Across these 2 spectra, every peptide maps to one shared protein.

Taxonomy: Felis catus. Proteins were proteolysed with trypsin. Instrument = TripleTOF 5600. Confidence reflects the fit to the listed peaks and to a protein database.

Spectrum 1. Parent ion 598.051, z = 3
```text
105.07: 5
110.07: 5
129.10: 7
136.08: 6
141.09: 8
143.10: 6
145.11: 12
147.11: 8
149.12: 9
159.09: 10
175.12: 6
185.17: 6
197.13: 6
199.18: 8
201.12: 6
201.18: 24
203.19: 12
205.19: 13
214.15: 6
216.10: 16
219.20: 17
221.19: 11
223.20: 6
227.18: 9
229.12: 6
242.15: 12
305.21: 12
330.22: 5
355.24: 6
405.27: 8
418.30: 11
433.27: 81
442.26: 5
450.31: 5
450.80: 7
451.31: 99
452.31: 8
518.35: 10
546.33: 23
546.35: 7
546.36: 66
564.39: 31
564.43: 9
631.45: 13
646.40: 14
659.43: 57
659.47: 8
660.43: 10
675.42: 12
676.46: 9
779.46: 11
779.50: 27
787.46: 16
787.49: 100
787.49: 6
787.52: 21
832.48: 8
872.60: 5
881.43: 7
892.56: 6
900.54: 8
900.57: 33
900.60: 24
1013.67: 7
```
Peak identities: [(451.31, "y1"), (564.39, "y2"), (779.50, "y4"), (892.56, "y5"), (433.27, "b1"), (546.35, "b2"), (659.43, "b3"), (787.49, "b4"), (900.57, "b5"), (1013.67, "b6"), (675.42, "y3-NH3"), (405.27, "a1"), (518.35, "a2"), (631.45, "a3"), (442.26, "internal-QLLS"), (305.21, "intact tag")]
Rank 1: [iTRAQ8plex]-QLLQLLSQIK[iTRAQ8plex], 99%

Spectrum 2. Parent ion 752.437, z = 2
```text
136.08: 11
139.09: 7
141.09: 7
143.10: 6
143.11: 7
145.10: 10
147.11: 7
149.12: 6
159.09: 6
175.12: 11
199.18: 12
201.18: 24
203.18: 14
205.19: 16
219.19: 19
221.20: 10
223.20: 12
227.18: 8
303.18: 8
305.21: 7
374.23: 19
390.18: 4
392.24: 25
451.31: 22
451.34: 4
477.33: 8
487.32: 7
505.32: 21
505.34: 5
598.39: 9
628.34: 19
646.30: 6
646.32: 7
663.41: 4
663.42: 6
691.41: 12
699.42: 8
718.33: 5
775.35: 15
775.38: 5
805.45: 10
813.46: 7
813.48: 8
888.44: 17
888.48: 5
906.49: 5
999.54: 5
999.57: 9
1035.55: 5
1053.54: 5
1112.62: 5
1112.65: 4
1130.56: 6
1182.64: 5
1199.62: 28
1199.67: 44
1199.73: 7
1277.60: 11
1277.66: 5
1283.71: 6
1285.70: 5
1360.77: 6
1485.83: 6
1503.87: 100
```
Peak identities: [(451.31, "y1"), (598.39, "y2"), (699.42, "y3"), (813.48, "y4"), (999.57, "y5"), (1112.65, "y6"), (392.24, "b1"), (505.32, "b2"), (691.41, "b3"), (805.45, "b4"), (906.49, "b5"), (1053.54, "b6"), (487.32, "b2-H2O"), (888.48, "b5-H2O"), (1035.55, "b6-H2O"), (477.33, "a2"), (663.41, "a3"), (1503.87, "prec")]
Rank 1: [iTRAQ8plex]-SLWNTFK[iTRAQ8plex], 99%

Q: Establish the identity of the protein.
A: VWFA domain-containing protein (COL6A6, A0ABI7ZNB0).